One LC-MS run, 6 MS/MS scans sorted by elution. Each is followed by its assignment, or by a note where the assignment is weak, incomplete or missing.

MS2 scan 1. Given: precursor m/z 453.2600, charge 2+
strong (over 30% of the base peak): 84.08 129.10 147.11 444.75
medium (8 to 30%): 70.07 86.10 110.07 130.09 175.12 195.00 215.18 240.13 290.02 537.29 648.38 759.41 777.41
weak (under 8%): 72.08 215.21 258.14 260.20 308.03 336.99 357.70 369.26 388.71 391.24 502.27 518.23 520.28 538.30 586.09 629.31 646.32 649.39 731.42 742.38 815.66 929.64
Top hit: KEKEMLK - confident
Intensity explained: 74% | Protein: Nucleoprotein TPR (Tpr, F6ZDS4) | Protein's organism: Mus musculus | Observed mass: 904.505 Da
Explained peaks: 84.08 is K-NH3 immonium, 86.10 is L/I immonium, 129.10 is y1-H2O, 130.09 is y1-NH3, 147.11 is y1, 240.13 is b2-H2O, 258.14 is b2, 260.20 is y2, 391.24 is y3, 444.75 is precursor-NH3^2, 502.27 is y4-H2O, 518.23 is internal-EKEM, 520.28 is y4, 629.31 is b5-NH3, 646.32 is b5, 648.38 is y5, 742.38 is b6-NH3, 759.41 is b6, 777.41 is y6

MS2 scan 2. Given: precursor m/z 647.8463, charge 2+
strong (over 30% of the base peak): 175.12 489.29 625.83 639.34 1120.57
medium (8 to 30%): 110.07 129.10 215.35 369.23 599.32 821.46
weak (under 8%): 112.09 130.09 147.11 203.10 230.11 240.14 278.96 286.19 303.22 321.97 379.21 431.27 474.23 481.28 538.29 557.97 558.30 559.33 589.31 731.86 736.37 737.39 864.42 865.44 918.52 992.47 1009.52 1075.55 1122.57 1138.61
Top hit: TTDRYVQQKR - confident
Intensity explained: 57% | Observed mass: 1293.678 Da
Explained peaks: 112.09 is R-NH3 immonium, 175.12 is y1, 203.10 is b2, 286.19 is y2-NH3, 303.22 is y2, 431.27 is y3, 474.23 is b4, 489.29 is y7^2, 538.29 is y8-NH3^2, 559.33 is y4, 639.34 is precursor-NH3^2, 736.37 is b6, 821.46 is y6, 864.42 is b7, 992.47 is b8, 1120.57 is b9

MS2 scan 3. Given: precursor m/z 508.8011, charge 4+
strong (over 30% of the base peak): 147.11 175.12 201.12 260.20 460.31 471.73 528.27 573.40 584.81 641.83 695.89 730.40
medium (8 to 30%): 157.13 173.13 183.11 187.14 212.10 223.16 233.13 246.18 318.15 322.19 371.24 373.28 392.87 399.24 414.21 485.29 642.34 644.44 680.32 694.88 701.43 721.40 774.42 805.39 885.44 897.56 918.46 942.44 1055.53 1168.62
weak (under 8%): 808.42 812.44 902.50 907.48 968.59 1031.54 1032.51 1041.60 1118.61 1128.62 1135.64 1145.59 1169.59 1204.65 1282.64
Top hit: RIEKELKPYGSSAISILK - probable
Intensity explained: 34% | Protein: Ankyrin repeat domain-containing protein 11 (Ankrd11, E9Q4F7) | Protein's organism: Mus musculus | Observed mass: 2031.175 Da
Explained peaks: 147.11 is y1, 187.14 is y3^2, 260.20 is y2, 318.15 is internal-PYG, 371.24 is a3, 373.28 is y3, 399.24 is b3, 460.31 is y4, 573.40 is y5, 644.44 is y6, 694.88 is b12^2, 721.40 is b13-H2O^2, 730.40 is b13^2, 897.56 is b7, 1118.61 is y11-NH3, 1135.64 is y11

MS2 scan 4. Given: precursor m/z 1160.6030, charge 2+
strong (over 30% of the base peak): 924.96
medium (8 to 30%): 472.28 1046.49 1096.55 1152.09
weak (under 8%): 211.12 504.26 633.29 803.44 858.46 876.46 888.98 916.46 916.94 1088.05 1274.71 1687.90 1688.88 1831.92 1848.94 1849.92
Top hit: ARFEELNADLFRGTLDPVEK - probable
Intensity explained: 79% | Protein: Heat shock cognate 71 kDa protein (Hspa8, P63017) | Protein's organism: Mus musculus | Observed mass: 2319.191 Da
Explained peaks: 211.12 is b2-NH3, 472.28 is y4, 504.26 is b4, 633.29 is b5, 858.46 is y8, 916.46 is b16-NH3^2, 924.96 is b16^2, 1046.49 is b9, 1152.09 is precursor-NH3^2, 1274.71 is y11, 1687.90 is y15

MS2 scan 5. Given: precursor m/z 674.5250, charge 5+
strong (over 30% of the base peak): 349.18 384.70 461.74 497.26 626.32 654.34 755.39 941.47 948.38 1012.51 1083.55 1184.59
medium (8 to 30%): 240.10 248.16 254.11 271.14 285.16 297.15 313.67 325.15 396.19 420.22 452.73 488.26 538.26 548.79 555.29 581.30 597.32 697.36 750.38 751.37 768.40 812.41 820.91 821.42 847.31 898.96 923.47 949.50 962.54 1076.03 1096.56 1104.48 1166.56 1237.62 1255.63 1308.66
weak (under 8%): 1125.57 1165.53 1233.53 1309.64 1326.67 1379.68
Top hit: [Gln->pyro-Glu]-QQTLNHPEAYKIIEKDIMEGVTADDHMMK - possible
Observed mass: 3367.589 Da
Explained peaks: 240.10 is b2, 948.38 is y8, 1104.48 is y10, 1165.53 is b10, 1233.53 is y11
Likely co-fragmented peptide: QAAAAAAAAAATAAWTGTTFTK (3+), giving 248.16 is y2, 271.14 is b3, 555.29 is b7, 626.32 is b8, 654.34 is y6, 697.36 is b9, 755.39 is y7, 768.40 is b10, 941.47 is y8, 1012.51 is y9, 1083.55 is y10, 1184.59 is y11, 1255.63 is y12, 1326.67 is y13

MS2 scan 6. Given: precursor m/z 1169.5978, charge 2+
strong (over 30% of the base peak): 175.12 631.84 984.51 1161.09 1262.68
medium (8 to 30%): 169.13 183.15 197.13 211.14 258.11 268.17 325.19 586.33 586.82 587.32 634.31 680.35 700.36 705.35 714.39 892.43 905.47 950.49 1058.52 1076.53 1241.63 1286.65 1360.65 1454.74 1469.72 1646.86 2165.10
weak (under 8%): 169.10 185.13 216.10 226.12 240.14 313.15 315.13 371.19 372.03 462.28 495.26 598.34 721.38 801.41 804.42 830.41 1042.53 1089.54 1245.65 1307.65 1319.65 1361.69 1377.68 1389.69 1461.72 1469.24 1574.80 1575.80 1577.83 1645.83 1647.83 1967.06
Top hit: LAADFSAATLDVGRQWSQVFR - probable
Intensity explained: 52% | Protein: LINE-1 type transposase domain-containing protein 1 (L1td1, Q587J6) | Protein's organism: Mus musculus | Observed mass: 2337.181 Da
Explained peaks: 175.12 is y1, 185.13 is b2, 216.10 is internal-SQ, 258.11 is internal-AAD, 371.19 is b4, 631.84 is y10^2, 680.35 is y11-H2O^2, 804.42 is y6-H2O, 830.41 is b9-H2O, 950.49 is y7, 984.51 is y17^2, 1058.52 is b11-H2O, 1076.53 is b11, 1161.09 is precursor-NH3^2, 1245.65 is y10-NH3, 1262.68 is y10, 1574.80 is y13-NH3, 1575.80 is y13-NH3 iso1, 1645.83 is y14-NH3

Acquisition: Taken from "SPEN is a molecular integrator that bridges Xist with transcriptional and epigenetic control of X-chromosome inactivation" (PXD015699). Sample source (organism): Mus musculus. Nuclear extracts from 50 million cells, sonication and Benzonase digestion, overnight GFP-trap magnetic agarose immunoprecipitation, five washes. Sample details: material: nuclear extract; extract: GFP-trap immunoprecipitate. Peptides were generated by digestion with trypsin. Run on Q Exactive HF-X, fragmented with HCD.